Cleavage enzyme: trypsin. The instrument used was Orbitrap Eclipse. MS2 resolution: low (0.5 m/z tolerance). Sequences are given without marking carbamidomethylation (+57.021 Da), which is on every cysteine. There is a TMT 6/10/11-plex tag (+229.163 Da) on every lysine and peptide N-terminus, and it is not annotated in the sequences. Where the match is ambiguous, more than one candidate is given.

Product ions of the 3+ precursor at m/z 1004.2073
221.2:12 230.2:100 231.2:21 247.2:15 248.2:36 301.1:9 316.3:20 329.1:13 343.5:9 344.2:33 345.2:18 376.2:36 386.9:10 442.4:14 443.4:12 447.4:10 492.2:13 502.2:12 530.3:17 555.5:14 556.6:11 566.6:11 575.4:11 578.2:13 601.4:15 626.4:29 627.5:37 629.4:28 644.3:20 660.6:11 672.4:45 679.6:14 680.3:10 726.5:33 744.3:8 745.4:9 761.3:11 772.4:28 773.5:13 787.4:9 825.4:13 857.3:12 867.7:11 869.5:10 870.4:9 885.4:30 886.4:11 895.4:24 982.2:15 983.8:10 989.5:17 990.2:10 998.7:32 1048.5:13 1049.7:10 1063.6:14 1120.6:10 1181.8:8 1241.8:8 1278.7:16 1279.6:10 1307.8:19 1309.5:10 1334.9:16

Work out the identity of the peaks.
376.2 y1, 447.4 y2, 578.2 y3, 895.4 y6, 555.5 y8 2+, 1307.8 y10, 982.2 y16 2+, 1063.6 y17 2+, 344.2 b1, 530.3 b2, 644.3 b3, 772.4 b4, 885.4 b5, 1048.5 b6, 1278.7 b8, 773.5 b4 13C, 886.4 b5 13C, 1279.6 b8 13C

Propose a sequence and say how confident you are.
NWNQLYTEVLGRPTTLSETMAK (confidence 0.99)

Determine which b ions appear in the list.
b1, b2, b3, b4, b5, b6 and b8.

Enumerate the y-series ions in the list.
y1, y2, y3, y6, y8, y10, y16 and y17.

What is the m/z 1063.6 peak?
You are looking at y17 2+ at m/z 1063.6, which corresponds to the last 17 residues (YTEVLGRPTTLSETMAK), charge 2+.